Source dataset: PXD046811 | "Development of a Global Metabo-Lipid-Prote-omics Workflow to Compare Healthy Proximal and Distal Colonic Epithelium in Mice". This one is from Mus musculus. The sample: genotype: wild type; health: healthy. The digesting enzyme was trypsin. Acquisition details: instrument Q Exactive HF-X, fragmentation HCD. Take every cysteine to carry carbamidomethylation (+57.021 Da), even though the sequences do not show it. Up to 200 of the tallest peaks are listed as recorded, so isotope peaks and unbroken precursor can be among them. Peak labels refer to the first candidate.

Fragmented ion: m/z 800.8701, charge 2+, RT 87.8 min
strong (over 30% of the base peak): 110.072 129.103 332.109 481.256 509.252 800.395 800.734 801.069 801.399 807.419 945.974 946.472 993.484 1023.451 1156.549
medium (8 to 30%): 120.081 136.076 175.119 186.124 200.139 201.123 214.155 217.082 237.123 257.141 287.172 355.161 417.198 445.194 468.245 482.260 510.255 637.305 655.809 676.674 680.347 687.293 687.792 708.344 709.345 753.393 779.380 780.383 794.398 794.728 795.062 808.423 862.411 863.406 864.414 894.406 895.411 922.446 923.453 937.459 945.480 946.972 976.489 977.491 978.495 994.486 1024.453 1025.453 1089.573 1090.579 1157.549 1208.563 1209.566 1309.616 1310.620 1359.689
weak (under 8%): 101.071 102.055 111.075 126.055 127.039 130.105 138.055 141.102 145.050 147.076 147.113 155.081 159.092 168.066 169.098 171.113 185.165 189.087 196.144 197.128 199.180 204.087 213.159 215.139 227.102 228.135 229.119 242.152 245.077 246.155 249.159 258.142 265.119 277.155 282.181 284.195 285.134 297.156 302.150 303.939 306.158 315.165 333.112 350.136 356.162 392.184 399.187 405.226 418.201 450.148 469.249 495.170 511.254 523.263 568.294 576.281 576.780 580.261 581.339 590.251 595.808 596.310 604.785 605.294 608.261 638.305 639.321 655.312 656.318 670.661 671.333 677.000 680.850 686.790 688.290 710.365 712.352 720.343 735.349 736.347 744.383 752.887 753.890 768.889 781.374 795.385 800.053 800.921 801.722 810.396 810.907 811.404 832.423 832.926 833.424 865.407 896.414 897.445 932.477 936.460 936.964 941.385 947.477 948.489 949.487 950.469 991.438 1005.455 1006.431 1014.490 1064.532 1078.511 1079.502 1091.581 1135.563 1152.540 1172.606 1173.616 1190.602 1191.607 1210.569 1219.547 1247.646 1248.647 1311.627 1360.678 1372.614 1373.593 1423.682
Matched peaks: 102.055 Imm-E; 136.076 Imm-Y; 175.119 y1; 189.087 a2; 217.082 b2; 306.158 y2; 332.109 b3; 333.112 b3 M+1; 350.136 YAD internal; 355.161 ADPA internal; 356.162 ADPA internal M+1; 392.184 DIY internal; 405.226 y3; 417.198 a4; 418.201 a4 M+1; 445.194 b4; 568.294 y4; 580.261 a5; 590.251 b5-H2O; 608.261 b5; 710.365 y6; 807.419 y7; 808.423 y7 M+1; 922.446 y8; 923.453 y8 M+1; 993.484 y9; 994.486 y9 M+1; 1156.549 y10; 1157.549 y10 M+1
Best match: SEDIYADPAAYVMR
Posterior probability: 0.99
Not ruled out: nothing close
Modifications: none; Calculated mass: 1599.7239 Da; Bond coverage: 11 of 13; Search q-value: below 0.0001; Neutral mass: 1599.726 Da